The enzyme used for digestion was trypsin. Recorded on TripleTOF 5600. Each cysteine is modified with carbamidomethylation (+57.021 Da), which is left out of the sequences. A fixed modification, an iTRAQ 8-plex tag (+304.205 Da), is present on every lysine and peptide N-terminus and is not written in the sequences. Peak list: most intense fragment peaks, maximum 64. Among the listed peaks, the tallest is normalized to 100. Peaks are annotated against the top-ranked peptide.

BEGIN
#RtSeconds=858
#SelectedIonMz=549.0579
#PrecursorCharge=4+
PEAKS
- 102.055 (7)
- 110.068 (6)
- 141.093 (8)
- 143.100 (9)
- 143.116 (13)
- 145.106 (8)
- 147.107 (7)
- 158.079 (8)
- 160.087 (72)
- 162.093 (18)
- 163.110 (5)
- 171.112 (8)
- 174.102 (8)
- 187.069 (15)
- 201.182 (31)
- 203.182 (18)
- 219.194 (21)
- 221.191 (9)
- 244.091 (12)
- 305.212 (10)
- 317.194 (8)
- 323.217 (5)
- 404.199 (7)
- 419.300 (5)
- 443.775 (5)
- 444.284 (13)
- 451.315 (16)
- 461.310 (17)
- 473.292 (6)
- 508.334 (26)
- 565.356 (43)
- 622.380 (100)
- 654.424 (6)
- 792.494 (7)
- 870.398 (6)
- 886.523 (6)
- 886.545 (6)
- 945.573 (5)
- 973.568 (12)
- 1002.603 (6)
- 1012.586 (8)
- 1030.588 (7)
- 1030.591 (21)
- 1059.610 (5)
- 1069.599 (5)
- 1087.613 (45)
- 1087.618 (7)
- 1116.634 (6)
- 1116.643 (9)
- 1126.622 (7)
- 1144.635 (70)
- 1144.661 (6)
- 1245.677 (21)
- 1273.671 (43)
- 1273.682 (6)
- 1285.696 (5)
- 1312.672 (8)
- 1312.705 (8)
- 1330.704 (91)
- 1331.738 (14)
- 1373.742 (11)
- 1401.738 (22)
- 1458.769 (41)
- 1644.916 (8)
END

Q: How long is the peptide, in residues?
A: It has 19 residues.

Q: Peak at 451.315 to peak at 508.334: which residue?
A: A gap of 57.019 fits glycine (G), residue mass 57.021.

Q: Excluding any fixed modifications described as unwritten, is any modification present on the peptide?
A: No.

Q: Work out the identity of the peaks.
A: imm(E) (102.055), int(GL-CO) (143.116), int(GL) (171.112), int(GE) (187.069), int(GGE) (244.091), tag ion (305.212), b6++ (443.775), y1 (451.315), b1 (461.310), y2 (508.334), y3 (565.356), y4 (622.380), b3-NH3 (654.424), y6 (792.494), b6 (886.545), a7 (945.573), b7 (973.568), a8 (1002.603), b8-H2O (1012.586), b8 (1030.591), b9-H2O (1069.599), b9 (1087.618), a10 (1116.643), b10-H2O (1126.622), b10 (1144.635), a11 (1245.677), b11 (1273.682), b12-H2O (1312.705), b12 (1330.704), a13 (1373.742), b13 (1401.738), b14 (1458.769)

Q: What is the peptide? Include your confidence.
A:
1. RPITGGSGGGEGAGLGGGK: high

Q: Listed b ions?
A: b1, b6, b7, b8, b9, b10, b11, b12, b13 and b14.

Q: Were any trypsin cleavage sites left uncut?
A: No missed cleavages.

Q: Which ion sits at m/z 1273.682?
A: The ion observed at m/z 1273.682 is b11. It represents the first 11 residues (RPITGGSGGGE), charge 1+.

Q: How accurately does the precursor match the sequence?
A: Against the calculated m/z of 549.0604, the error is -4.5 ppm.